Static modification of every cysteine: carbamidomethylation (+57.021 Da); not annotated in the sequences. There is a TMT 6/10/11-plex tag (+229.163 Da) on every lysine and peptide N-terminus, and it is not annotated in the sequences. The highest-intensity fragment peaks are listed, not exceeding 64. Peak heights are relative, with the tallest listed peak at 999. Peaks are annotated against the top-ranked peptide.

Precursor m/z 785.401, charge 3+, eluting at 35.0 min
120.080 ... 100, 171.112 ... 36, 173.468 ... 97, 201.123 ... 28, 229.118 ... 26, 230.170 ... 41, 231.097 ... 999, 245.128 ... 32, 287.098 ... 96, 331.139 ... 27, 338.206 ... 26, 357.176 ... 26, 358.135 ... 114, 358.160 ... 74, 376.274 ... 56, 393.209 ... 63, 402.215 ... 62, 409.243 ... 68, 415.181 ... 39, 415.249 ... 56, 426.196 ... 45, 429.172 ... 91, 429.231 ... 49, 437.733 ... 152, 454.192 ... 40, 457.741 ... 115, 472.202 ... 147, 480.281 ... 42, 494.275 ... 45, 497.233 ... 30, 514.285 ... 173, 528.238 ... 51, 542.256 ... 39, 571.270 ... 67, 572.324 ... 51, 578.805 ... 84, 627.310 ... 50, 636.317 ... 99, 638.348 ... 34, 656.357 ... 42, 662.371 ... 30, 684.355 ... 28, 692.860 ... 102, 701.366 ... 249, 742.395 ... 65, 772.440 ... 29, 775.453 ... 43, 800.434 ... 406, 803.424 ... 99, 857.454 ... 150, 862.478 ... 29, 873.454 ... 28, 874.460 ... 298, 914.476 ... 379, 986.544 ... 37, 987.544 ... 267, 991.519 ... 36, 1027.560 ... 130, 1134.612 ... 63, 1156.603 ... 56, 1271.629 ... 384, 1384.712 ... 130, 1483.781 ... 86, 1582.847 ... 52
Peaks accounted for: 171.112 is internal GL, 201.123 is internal EV-CO, 229.118 is internal EV, 230.170 is whole tag, 231.097 is y2, 287.098 is internal GND, 357.176 is internal GGLE, 358.135 is internal AGND, 358.160 is internal LED, 415.181 is internal GLED, 572.324 is b4, 701.366 is b5, 772.440 is a6, 800.434 is b6, 857.454 is b7, 914.476 is b8, 1027.560 is b9, 1156.603 is b10, 1271.629 is b11, 1384.712 is b12, 1483.781 is b13, 1582.847 is b14
Possible sequences:
#1 SGPTEVGGLEDLVVAAGNDIPD (confidence 99%)
Modified residues: only the fixed ones
Formula: C98[13C]4H165N24[15N]O38
Monoisotopic mass: 2353.1852 Da
Bond coverage: 12 of 21
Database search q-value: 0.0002
Neutral mass: 2353.181 Da
Residues the ladder does not order: S1-T4, A15-I20, P21-D22

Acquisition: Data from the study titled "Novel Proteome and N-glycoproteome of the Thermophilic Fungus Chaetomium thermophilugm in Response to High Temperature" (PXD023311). Source species: Thermochaetoides thermophila. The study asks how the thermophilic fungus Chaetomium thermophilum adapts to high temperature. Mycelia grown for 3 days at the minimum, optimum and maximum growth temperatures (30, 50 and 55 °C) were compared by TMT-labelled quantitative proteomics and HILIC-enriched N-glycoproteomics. Digest: trypsin. For these measurements the instrument was Q Exactive Plus and fragmentation was done by HCD.